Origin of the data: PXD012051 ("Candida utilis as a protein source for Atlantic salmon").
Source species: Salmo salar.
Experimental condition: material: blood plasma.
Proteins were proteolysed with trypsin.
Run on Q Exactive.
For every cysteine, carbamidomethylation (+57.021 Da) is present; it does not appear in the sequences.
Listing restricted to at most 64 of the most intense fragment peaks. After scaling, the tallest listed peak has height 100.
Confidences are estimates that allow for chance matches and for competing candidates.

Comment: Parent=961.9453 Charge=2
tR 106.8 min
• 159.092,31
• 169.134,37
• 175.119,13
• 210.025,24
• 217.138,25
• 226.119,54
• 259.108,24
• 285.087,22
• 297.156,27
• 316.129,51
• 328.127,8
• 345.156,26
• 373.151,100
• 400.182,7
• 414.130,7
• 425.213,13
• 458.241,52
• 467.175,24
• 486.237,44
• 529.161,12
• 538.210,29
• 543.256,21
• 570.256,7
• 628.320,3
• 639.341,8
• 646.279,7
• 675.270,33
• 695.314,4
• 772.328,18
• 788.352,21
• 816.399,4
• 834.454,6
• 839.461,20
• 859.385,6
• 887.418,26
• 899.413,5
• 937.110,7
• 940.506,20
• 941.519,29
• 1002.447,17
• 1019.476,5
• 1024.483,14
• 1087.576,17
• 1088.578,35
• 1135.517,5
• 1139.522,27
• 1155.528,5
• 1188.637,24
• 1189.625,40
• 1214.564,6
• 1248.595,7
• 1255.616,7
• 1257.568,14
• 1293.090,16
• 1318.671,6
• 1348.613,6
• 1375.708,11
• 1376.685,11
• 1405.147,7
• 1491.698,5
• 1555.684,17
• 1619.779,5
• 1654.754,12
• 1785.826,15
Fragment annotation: 467.175 -> y3; 538.210 -> y4; 570.256 -> y9(2+); 675.270 -> y5; 788.352 -> y6; 887.418 -> y7; 1002.447 -> y8; 1135.517 -> b10; 1139.522 -> y9; 1248.595 -> b11; 1555.684 -> y13; 1654.754 -> y14; 1785.826 -> y15
Proposed sequence: HMVSETVHDVLHACCK
P(correct): 90%
Runners-up: -
PTMs: only the fixed ones; Chemical formula: C79H127N25O25S3; Calculated monoisotopic mass: 1921.8597 Da; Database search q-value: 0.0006; Precursor neutral mass: 1921.876 Da; Specificity: one end was not made by the enzyme; Residues whose order the peaks leave open: S4-V7, C14-K16